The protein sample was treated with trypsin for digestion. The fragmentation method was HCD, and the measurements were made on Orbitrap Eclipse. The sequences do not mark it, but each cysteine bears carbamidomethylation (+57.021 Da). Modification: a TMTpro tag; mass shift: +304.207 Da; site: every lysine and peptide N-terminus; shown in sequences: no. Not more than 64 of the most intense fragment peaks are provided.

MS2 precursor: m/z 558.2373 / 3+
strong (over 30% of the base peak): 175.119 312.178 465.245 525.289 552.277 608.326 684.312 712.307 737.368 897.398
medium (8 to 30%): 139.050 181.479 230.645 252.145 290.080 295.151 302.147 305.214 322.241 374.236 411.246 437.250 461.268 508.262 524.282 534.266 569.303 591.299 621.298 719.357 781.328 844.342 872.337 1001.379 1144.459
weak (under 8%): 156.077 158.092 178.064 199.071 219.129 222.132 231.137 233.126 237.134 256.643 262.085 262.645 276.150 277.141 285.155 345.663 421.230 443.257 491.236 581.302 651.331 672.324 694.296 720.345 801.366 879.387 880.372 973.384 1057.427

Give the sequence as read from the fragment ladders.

With m/z 558.2373 and charge 3+, the precursor has a neutral mass of 1671.690 Da.

y series from the C-terminal end, starting value H2O + H+ (19.018):
y1 175.119: +156.101 = R
y2 312.178: +137.059 = H
y3 411.246: +99.068 = V
y4 525.289: +114.043 = N
y5 672.324: +147.035 = M(+15.99)
y6 801.366: +129.042 = E
MH+ minus the last y ion: 871.33 = a gap of unknown composition

Starting from a proton (1.007), the b series reads from the N-terminus:
b1 465.245: +464.238 = C(+57.02) with the terminal +304.21
b2 552.277: +87.032 = S
b3 712.307: +160.030 = C(+57.02)
b4 872.337: +160.030 = C(+57.02)
b5 1001.379: +129.042 = E

This spectrum was matched to CSCCEM[+15.9949]NVHR, which has a computed mass of 1671.691 Da.

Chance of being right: 99%
Peaks accounted for: 465.245 is b1, 175.119 is y1, 552.277 is b2, 608.326 is y5-CH4SO, 312.178 is y2, 525.289 is y4, 737.368 is y6-CH4SO, 712.307 is b3, 897.398 is y7-CH4SO, 684.312 is a3, 411.246 is y3, 534.266 is b2-H2O, 524.282 is a2, 437.250 is a1, 305.214 is whole tag, 295.151 is y2-NH3, 1001.379 is b5, 872.337 is b4, 844.342 is a4, 1144.459 is y9-CH4SO, 508.262 is y4-NH3, 290.080 is int CE, 672.324 is y5, 158.092 is y1-NH3, 973.384 is a5, 801.366 is y6, 694.296 is b3-H2O, 262.085 is int M[+15.9949]N, 1057.427 is y8-CH4SO, 237.134 is int VH